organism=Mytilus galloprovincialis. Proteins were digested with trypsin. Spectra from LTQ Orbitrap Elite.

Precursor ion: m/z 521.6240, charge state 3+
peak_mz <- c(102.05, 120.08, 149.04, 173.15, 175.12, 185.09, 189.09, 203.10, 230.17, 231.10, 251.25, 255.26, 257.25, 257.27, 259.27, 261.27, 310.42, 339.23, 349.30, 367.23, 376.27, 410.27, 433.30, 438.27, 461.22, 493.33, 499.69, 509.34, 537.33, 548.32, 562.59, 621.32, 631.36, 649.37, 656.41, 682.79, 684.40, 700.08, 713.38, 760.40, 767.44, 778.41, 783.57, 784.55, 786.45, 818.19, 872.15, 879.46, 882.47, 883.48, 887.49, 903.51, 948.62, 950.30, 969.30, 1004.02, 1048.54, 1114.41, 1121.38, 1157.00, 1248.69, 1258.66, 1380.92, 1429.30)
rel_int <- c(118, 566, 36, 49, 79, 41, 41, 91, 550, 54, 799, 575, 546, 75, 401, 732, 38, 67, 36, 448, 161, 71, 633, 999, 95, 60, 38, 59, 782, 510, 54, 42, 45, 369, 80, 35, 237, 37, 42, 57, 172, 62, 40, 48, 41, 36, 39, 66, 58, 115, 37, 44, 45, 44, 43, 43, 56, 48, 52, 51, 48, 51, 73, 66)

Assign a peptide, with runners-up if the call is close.
[TMT6plex]-HAVFTETDGK[TMT6plex]
Posterior probability: 99%

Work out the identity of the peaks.
102.05  imm(E)
120.08  imm(F)
203.10  TE-CO internal
230.17  cleaved tag
231.10  TE internal
339.23  a1
367.23  b1
376.27  y1
410.27  a2
433.30  y2
438.27  b2
509.34  a3
537.33  b3
548.32  y3
631.36  y4-H2O
649.37  y4
656.41  a4
684.40  b4
760.40  y5-H2O
767.44  b5-H2O
778.41  y5
879.46  y6